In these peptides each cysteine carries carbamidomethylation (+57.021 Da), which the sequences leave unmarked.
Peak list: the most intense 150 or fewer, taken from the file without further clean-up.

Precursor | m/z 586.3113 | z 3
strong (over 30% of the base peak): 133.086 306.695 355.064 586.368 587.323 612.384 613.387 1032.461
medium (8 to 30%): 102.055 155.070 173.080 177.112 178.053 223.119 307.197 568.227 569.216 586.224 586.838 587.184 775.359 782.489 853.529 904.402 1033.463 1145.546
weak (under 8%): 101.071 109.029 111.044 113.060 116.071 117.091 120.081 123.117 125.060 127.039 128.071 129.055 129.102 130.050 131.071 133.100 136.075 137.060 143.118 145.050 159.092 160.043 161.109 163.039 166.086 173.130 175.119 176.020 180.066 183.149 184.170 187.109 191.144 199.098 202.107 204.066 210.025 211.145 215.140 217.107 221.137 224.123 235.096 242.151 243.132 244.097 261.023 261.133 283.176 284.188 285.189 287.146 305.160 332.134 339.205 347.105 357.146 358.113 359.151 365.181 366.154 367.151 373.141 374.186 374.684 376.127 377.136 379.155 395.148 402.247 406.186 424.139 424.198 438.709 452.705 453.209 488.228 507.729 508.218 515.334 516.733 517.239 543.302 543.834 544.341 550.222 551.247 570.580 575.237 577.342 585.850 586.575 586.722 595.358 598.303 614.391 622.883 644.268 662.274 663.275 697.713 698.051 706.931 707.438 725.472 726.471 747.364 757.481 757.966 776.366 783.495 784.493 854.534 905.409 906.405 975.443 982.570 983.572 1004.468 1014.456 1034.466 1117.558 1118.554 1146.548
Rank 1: SSREDSLEAGLPLQVR, 0.99
PTMs: none; Formula: C73H125N23O27; Cleavages seen: 9 of 15; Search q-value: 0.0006; Protein match: Chromogranin-A (CHGA, P10645); Residues: 397-412; Organism: Homo sapiens; Observed mass: 1755.912 Da
Peak assignments: y1 at 175.119, y3 at 402.247, y4 at 515.334, y5 at 612.384, y5++ at 306.695, y6 at 725.472, y7 at 782.489, y8 at 853.529, y9 at 982.570, b6 at 662.274, b7 at 775.359, b8 at 904.402, b8++ at 452.705, b9 at 975.443, b9++ at 488.228, b10 at 1032.461, b10++ at 516.733, b11 at 1145.546, y5-NH3 at 595.358, b6-H2O at 644.268, b10-H2O at 1014.456, b10-H2O++ at 507.729, b10-NH3++ at 508.218, a7 at 747.364, a10 at 1004.468, LP-CO internal at 183.149, LP internal at 211.145, LE-CO internal at 215.140, LQ internal at 242.151, LE internal at 243.132, PLQ internal at 339.205, Imm-Q at 101.071, Imm-E at 102.055, y5++ isotope at 307.197, b8++ isotope at 453.209, b10++ isotope at 517.239, y5 isotope at 613.387, y5 2nd isotope at 614.391, b6 isotope at 663.275, y6 isotope at 726.471, b7 isotope at 776.366, y7 isotope at 783.495, y7 2nd isotope at 784.493, y8 isotope at 854.534, b8 isotope at 905.409, b8 2nd isotope at 906.405, y9 isotope at 983.572, b10 isotope at 1033.463, b10 2nd isotope at 1034.466, b11 isotope at 1146.548

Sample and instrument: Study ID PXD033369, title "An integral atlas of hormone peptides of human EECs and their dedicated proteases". Species: Homo sapiens. A protease was not used on the sample before the peptides were measured. Mass spectrometer used: Orbitrap Exploris 480.